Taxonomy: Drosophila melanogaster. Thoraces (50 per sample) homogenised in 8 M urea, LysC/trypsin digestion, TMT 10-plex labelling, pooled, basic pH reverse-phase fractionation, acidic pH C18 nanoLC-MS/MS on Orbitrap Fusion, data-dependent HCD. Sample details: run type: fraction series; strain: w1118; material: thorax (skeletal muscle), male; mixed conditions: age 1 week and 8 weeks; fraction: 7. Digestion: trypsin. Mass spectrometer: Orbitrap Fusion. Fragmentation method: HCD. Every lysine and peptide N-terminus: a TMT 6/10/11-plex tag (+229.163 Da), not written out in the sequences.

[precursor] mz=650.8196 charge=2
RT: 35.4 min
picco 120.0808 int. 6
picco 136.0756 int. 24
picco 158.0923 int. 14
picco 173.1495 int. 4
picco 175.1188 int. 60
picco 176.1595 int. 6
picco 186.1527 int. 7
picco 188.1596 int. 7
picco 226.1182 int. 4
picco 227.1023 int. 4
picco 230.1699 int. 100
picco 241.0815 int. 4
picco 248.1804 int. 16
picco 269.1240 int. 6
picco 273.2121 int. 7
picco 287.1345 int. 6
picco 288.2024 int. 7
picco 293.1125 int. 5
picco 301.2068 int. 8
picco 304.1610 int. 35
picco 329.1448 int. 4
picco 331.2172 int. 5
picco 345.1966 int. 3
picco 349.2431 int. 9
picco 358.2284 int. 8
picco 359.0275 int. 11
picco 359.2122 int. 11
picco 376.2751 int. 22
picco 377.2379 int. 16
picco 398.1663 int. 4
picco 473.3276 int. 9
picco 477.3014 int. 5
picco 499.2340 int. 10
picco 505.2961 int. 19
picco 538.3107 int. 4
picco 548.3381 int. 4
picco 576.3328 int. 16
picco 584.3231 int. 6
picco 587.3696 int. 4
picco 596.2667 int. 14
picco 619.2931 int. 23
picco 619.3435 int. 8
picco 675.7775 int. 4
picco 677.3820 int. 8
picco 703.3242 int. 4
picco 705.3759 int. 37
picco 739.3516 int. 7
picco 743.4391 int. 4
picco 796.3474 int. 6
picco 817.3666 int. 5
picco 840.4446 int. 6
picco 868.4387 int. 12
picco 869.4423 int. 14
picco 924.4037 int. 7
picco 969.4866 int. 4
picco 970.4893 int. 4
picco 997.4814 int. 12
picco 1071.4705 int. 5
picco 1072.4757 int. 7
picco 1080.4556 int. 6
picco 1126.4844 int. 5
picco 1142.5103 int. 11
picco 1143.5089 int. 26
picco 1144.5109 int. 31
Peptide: FQAEYEER, almost certain
PTMs: only the fixed ones
Chemical formula: C55[13C]4H86N13[15N]O19
Theoretical neutral mass: 1299.6298 Da
Matched intensity: 56%
Backbone bonds with an ion: 7 of 7
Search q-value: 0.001
Source protein: LD36341p (Smg5, Q9V414)
Protein positions: 425-432
Species: Drosophila melanogaster
Precursor neutral mass: 1299.625 Da
Explained peaks:
- 120.0808: imm(F)
- 136.0756: imm(Y)
- 158.0923: y1-NH3+
- 175.1188: y1+
- 230.1699: intact tag
- 287.1345: y2-NH3+
- 304.1610: y2+
- 329.1448: int(QAE)
- 349.2431: a1+
- 377.2379: b1+
- 477.3014: a2+
- 505.2961: b2+
- 548.3381: a3+
- 576.3328: b3+
- 596.2667: y4+
- 677.3820: a4+
- 705.3759: b4+
- 796.3474: y6+
- 840.4446: a5+
- 868.4387: b5+
- 924.4037: y7+
- 969.4866: a6+
- 970.4893: a6+ M+1
- 997.4814: b6+